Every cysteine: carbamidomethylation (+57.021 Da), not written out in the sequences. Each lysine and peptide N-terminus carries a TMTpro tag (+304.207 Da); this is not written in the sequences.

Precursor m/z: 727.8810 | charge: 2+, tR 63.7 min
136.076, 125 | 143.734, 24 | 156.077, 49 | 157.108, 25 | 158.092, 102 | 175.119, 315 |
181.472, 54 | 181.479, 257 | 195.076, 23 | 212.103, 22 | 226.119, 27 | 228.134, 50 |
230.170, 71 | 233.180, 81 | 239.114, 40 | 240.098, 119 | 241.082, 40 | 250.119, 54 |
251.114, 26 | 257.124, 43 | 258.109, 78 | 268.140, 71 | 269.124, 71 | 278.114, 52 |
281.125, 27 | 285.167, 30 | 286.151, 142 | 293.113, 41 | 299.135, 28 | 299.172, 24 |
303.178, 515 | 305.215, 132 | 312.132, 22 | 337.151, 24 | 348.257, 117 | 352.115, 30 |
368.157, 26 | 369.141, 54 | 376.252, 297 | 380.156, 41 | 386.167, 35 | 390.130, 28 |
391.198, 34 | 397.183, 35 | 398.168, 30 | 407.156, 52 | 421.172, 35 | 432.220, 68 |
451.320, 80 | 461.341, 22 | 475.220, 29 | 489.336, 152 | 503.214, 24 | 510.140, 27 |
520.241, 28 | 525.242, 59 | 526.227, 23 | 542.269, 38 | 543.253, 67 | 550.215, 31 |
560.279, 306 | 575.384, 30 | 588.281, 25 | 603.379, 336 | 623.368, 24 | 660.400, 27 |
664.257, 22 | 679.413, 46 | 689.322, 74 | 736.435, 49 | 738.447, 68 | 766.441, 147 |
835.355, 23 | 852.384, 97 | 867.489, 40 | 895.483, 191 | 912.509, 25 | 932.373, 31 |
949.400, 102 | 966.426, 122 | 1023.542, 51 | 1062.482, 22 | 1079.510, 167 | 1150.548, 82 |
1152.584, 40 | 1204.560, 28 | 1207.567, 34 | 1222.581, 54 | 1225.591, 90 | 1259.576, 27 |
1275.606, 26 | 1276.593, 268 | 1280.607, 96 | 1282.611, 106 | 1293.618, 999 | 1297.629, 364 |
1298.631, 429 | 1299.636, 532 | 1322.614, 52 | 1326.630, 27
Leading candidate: ALNYEQEQR (high)
Modifications: only the fixed ones
Formula: C56[13C]7H100N16[15N]2O21
Calculated mass: 1453.7486 Da
Precursor error: -0.8 ppm
Matched intensity: 44%
Backbone bonds with an ion: 8 of 8
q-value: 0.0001
Source protein: Oxysterol-binding protein 2 (Osbp2, Q5QNQ6)
Protein positions: 386-394
Taxon: Mus musculus
Measured neutral mass: 1453.747 Da
Residues whose order the peaks leave open: none
Peak annotations: y2 = 303.178; b3 = 603.379; y1 = 175.119; y4 = 560.279; b1 = 376.252; b5 = 895.483; y8 = 1079.510; b2 = 489.336; b4 = 766.441; y2-NH3 = 286.151; cleaved tag = 305.215; imm. Y = 136.076; y7 = 966.426; a1 = 348.257; y7-NH3 = 949.400; y1-NH3 = 158.092; y6 = 852.384; y5 = 689.322; a4 = 738.447; y3 = 432.220; y4-NH3 = 543.253; internal-NYE = 407.156; b6 = 1023.542; b7 = 1152.584; a5 = 867.489; y4-H2O = 542.269; internal-YEQ = 421.172; internal-QEQ = 386.167; internal-LNY = 391.198; internal-YEQE = 550.215; y2-H2O = 285.167; a3 = 575.384; internal-LNYE = 520.241; internal-QEQ-H2O = 368.157; y1-H2O = 157.108; y6-NH3 = 835.355; y8-NH3 = 1062.482; a2 = 461.341

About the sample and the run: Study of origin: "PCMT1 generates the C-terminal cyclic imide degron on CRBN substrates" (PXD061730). The study's record names Homo sapiens and Mus musculus. The sample: run type: fraction series; material: hippocampus; tmt channels: wild type and Crbn knockout mice (4 each); fraction: 14. The protease used was trypsin. Mass spectrometer Orbitrap Eclipse, fragmentation HCD.